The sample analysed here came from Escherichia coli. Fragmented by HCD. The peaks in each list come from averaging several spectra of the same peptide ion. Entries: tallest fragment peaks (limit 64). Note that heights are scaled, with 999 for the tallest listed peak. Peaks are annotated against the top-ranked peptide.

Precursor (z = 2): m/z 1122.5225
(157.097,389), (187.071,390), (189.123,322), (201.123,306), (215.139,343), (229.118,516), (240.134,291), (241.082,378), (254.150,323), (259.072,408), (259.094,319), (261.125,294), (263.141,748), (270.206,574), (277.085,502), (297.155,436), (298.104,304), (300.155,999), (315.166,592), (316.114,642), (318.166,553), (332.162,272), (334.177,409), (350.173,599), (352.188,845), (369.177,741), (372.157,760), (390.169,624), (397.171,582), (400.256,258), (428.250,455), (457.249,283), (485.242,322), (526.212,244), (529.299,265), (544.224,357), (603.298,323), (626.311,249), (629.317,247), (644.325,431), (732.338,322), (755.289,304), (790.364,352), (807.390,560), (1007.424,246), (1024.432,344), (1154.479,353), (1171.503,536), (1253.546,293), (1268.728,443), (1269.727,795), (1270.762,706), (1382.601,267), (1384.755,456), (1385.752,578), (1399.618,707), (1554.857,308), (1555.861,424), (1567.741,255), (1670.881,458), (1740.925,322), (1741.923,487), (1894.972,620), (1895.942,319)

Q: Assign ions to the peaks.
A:
y2 189.123
y3 318.166
y6 603.298
y7 732.338
b2 201.123
b3 315.166
b4 428.250
b5 529.299
b6 644.325
b7 807.390
b9 1024.432
b10 1171.503
b12 1399.618
y3-H2O 300.155
b3-H2O 297.155
b6-H2O 626.311
b7-NH3 790.364
b10-NH3 1154.479
b11-NH3 1253.546
b12-NH3 1382.601
a4 400.256
internal EEG-H2O 298.104
internal EEG 316.114

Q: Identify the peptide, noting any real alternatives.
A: VTNLTDYGC[Carbamidomethyl]FVEIEEGVEGL (confidence 99%)